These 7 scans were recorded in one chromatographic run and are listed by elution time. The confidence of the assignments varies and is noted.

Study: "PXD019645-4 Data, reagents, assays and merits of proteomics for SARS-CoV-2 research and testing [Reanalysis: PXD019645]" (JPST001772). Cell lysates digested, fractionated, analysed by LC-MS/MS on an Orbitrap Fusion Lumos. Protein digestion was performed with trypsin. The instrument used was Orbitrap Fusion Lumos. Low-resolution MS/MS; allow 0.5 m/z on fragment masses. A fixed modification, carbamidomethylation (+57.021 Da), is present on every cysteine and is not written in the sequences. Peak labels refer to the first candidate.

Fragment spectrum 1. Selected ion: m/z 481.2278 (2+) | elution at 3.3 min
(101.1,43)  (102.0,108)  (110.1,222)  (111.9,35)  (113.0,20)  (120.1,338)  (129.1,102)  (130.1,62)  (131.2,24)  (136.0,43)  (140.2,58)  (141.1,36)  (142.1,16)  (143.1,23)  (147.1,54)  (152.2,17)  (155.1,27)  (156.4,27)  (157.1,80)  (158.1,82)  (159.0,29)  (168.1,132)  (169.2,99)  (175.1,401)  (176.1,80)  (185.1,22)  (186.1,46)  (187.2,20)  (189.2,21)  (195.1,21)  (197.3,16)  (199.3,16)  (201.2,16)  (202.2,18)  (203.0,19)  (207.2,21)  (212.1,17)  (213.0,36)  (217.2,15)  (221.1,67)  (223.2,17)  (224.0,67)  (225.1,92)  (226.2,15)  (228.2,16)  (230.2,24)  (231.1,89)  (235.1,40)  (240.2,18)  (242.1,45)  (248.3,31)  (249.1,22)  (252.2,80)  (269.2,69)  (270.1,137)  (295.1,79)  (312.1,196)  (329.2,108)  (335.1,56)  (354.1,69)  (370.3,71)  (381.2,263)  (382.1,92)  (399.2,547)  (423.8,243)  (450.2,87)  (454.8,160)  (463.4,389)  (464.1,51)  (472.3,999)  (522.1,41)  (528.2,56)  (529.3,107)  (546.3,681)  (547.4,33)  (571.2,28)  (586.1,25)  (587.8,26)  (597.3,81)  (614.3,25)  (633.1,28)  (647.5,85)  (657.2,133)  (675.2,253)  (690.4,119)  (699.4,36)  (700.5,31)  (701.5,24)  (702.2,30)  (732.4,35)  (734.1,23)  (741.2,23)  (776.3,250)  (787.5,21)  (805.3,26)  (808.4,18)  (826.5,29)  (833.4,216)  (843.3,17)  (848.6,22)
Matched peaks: none made
Proposed peptides: unidentified

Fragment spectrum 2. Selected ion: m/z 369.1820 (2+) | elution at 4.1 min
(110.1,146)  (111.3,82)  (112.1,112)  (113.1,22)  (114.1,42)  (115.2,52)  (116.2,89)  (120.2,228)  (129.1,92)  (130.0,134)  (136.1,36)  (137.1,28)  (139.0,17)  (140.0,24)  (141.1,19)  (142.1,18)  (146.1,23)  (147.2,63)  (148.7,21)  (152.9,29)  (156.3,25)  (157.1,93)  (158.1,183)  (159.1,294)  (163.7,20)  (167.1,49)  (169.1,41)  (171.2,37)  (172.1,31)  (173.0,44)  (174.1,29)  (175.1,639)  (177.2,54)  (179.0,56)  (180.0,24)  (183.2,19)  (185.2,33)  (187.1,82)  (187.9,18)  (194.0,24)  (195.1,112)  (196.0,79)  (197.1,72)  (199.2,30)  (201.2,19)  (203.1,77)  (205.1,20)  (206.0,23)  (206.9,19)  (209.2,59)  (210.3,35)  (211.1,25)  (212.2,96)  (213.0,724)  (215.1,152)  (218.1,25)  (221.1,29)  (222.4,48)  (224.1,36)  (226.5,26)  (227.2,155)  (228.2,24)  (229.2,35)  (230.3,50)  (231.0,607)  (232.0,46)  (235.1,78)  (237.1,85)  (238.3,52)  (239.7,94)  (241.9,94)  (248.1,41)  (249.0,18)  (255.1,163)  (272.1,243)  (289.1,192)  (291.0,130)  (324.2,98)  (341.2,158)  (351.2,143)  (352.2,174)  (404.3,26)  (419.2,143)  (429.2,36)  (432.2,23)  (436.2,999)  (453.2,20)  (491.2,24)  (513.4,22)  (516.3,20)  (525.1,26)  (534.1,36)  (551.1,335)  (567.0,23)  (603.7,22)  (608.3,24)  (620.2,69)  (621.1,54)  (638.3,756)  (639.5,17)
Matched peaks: none made
Proposed peptides: unassigned

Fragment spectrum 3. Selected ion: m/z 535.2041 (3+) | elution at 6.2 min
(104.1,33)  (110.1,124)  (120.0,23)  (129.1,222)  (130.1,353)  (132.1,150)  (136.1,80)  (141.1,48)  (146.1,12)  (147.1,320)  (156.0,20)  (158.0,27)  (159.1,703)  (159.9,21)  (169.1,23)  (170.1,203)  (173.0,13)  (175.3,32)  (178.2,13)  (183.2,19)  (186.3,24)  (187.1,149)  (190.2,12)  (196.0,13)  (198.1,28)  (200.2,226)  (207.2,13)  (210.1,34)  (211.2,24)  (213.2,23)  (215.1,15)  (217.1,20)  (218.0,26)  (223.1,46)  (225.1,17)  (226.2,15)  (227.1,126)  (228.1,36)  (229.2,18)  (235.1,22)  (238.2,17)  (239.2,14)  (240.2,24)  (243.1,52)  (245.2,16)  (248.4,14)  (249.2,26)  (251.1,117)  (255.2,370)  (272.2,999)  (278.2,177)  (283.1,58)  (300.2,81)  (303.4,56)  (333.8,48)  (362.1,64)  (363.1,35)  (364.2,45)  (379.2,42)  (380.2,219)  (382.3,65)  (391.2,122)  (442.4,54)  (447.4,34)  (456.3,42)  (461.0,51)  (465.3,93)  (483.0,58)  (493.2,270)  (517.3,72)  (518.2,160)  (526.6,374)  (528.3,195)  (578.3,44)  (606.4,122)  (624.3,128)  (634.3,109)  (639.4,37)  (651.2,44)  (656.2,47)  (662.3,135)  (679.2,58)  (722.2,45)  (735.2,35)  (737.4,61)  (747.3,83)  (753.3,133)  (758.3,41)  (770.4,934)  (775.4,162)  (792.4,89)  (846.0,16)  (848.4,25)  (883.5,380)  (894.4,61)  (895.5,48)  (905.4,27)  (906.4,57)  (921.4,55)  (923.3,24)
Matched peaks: none made
Proposed peptides: no peptide assigned

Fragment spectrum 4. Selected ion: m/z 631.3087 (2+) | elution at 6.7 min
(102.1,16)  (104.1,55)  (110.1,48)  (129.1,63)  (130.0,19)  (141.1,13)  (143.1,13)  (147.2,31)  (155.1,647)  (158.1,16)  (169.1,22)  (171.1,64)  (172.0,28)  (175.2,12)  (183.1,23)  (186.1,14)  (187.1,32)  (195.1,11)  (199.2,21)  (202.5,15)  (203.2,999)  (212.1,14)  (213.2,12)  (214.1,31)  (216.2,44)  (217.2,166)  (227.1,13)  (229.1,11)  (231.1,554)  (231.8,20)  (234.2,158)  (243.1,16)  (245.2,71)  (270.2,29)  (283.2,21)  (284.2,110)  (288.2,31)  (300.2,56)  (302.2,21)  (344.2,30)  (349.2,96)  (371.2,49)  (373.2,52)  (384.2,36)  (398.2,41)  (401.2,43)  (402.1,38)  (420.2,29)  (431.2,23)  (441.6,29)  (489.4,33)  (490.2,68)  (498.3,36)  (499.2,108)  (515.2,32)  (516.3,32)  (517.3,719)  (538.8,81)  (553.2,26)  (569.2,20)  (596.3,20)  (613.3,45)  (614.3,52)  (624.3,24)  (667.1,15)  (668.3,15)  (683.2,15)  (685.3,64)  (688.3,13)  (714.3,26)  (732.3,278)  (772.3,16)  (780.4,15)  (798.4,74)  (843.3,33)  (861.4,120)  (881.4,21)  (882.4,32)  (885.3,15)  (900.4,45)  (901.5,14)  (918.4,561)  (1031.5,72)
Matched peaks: none made
Proposed peptides: no reliable match

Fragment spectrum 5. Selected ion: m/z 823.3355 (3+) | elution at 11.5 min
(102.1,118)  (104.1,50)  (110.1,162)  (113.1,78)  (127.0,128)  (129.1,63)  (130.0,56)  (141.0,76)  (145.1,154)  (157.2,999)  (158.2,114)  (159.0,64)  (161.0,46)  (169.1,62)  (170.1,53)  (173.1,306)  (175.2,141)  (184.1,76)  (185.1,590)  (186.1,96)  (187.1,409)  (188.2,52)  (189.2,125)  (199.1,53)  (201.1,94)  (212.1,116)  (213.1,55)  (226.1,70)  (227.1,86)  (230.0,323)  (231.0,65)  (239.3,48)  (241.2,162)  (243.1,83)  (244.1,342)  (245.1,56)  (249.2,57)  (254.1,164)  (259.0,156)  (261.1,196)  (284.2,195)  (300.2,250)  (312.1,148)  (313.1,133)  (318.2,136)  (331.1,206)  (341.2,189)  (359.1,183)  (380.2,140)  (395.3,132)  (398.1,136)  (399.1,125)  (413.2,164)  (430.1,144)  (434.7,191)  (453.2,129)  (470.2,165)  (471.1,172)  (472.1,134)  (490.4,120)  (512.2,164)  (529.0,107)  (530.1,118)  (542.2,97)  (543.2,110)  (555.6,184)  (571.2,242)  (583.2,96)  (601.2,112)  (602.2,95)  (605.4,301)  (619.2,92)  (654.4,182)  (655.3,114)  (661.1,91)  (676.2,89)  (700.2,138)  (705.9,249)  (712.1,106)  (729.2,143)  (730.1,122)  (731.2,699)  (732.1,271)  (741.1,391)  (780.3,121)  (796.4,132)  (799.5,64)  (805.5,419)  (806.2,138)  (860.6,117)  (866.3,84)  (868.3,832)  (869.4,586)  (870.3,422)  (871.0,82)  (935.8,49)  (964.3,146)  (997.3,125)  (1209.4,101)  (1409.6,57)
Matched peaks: none made
Proposed peptides: unknown

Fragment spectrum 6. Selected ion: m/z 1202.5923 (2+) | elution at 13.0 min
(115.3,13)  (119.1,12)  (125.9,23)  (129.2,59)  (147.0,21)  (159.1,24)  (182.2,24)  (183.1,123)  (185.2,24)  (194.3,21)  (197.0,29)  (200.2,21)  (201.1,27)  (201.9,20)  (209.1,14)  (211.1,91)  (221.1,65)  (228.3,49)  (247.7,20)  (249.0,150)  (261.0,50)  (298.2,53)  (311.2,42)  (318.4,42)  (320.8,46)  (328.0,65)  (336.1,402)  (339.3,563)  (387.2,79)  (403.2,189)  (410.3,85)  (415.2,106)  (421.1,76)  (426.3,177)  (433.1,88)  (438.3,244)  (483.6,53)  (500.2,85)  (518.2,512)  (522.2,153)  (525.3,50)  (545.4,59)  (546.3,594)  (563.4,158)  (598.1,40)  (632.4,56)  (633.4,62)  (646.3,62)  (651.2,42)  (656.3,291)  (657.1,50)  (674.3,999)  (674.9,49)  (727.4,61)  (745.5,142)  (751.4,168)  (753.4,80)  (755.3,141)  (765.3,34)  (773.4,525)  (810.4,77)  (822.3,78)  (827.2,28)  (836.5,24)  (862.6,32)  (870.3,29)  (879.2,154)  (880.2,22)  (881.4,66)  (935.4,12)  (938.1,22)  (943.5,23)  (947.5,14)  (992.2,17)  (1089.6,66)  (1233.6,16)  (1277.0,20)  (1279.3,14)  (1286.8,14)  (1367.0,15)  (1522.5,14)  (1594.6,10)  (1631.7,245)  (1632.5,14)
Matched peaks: [(147.0, "y1"), (261.0, "y2"), (421.1, "y3"), (522.2, "y4"), (751.4, "y6"), (822.3, "y7"), (879.2, "y8"), (1089.6, "y10"), (1631.7, "y16"), (249.0, "b2"), (336.1, "b3"), (433.1, "b4"), (546.3, "b5"), (674.3, "b6"), (773.4, "b7"), (870.3, "b8"), (403.2, "y3-H2O"), (632.4, "y5-H2O"), (415.2, "b4-H2O"), (656.3, "b6-H2O"), (755.3, "b7-H2O"), (221.1, "a2"), (518.2, "a5"), (646.3, "a6"), (745.5, "a7"), (880.2, "y8 13C")]
Proposed peptides:
* (-17.03)-QHSPIQVPMVAGSPLGATQTCNK: 0.99
Bonds covered: 15 of 22

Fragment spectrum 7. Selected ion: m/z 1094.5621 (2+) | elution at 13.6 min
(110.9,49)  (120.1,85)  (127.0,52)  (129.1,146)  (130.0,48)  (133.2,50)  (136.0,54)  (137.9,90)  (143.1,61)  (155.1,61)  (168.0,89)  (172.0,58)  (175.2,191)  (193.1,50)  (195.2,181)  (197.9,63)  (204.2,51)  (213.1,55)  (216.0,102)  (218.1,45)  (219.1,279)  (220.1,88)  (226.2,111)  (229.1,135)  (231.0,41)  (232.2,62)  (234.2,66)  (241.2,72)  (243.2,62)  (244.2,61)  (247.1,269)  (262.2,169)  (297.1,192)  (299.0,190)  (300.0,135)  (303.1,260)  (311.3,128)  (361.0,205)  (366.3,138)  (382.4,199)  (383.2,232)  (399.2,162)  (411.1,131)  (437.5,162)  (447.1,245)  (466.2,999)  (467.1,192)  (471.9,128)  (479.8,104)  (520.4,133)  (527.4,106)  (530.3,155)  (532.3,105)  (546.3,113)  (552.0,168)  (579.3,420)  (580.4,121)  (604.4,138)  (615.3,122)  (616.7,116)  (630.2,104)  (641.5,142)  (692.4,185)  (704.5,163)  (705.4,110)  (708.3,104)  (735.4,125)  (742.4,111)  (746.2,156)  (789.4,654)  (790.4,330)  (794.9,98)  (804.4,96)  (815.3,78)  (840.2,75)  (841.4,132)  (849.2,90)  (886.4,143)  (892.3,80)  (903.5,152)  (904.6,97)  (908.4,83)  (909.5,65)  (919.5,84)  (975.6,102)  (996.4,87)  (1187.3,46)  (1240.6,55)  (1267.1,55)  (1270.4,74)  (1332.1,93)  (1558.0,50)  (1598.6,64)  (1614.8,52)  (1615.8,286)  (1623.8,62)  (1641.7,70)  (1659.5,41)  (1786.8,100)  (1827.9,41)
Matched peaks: [(175.2, "y1"), (303.1, "y2"), (466.2, "y3"), (579.3, "y4"), (692.4, "y5"), (789.4, "y6"), (903.5, "y7"), (1614.8, "y15"), (1827.9, "y18"), (247.1, "b2"), (361.0, "b4"), (229.1, "b2-H2O"), (120.1, "a1"), (219.1, "a2"), (447.1, "a6"), (546.3, "a7"), (886.4, "y7-NH3 or y17++"), (136.0, "immonium Y"), (467.1, "y3 13C"), (580.4, "y4 13C"), (790.4, "y6 13C"), (904.6, "y7 13C")]
Proposed peptides:
* M(+15.99)VGGGGVGGGLLENANPLIYQR: 0.99
Bonds covered: 10 of 21